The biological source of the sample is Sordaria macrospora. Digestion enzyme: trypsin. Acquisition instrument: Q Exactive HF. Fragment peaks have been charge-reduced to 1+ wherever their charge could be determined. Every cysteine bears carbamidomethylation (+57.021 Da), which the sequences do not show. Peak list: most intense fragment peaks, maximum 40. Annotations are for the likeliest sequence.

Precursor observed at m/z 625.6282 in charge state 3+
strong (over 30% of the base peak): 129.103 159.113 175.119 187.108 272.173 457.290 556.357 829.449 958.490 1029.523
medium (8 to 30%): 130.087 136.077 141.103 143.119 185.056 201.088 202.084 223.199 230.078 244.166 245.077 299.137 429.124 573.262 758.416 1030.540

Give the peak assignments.
159.113 is a2, 175.119 is y1, 187.108 is b2, 201.088 is internal AE, 202.084 is internal SN, 230.078 is internal ND, 245.077 is internal DE, 272.173 is y2, 457.290 is y4, 556.357 is y5, 758.416 is y7, 829.449 is y8, 958.490 is y9, 1029.523 is y10

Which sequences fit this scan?
VSNDDESVAEASDVGKPR, probability 99%